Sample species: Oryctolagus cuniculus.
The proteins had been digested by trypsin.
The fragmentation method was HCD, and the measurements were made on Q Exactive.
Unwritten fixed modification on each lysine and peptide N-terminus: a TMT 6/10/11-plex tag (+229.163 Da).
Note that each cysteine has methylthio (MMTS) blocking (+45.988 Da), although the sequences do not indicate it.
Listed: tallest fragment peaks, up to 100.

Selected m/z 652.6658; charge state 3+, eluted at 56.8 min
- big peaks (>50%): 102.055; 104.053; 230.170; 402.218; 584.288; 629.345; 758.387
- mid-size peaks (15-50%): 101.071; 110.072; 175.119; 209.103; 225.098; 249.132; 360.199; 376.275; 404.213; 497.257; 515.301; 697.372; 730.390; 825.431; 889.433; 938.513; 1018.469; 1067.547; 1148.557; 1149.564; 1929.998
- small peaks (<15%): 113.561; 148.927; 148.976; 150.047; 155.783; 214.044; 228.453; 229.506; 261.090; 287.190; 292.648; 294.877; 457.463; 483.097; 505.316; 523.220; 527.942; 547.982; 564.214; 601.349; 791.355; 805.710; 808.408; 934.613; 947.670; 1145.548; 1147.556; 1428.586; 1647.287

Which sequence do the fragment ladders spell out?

The 3+ precursor at m/z 652.6658 corresponds to a neutral mass of 1954.976 Da.

Series: y; read from: C-terminus; start: water plus a proton (19.018):
y1 175.119: +156.101 = R
y3 360.199: +185.080 = perhaps A + N, or G + Q (order unknown)
y4 497.257: +137.058 = H
y5 584.288: +87.031 = S
y6 697.372: +113.084 = L/I
y7 825.431: +128.059 = Q
y8 938.513: +113.082 = L/I
Step from the last y ion to MH+: 1017.47 = a gap, not read here

b series, read from the N-terminus, starting from a proton (1.007):
b1 287.190: +286.183 = G with the terminal +229.16
b2 402.218: +115.028 = D
b3 515.301: +113.083 = L/I
b4 629.345: +114.044 = N
b5 758.387: +129.042 = E
b6 889.433: +131.046 = M
b7 1018.469: +129.036 = E

Result: GDLNEMELQLSH[185.080]R, incomplete where a mass is shown. Mass does not tell L from I, so L stands for either.

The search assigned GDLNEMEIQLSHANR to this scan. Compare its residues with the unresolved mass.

AN accounts for the 185.080 gap (calc. 185.080).
Calculated mass 1954.973 Da; observed 1954.976 Da.

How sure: 99%
Ion assignments:
* 758.387 = b5
* 102.055 = imm E
* 104.053 = imm M
* 230.170 = cleaved tag
* 584.288 = y5
* 629.345 = b4
* 402.218 = b2
* 110.072 = imm H
* 825.431 = y7
* 1018.469 = b7
* 697.372 = y6
* 360.199 = y3
* 497.257 = y4
* 730.390 = a5
* 515.301 = b3
* 175.119 = y1
* 938.513 = y8
* 101.071 = imm Q
* 225.098 = int SH
* 889.433 = b6
* 249.132 = y4(2+)
* 404.213 = y7-H2O(2+)
* 209.103 = int HA
* 808.408 = y7-NH3
* 292.648 = y5(2+)
* 287.190 = b1
* 601.349 = a4
* 261.090 = int EM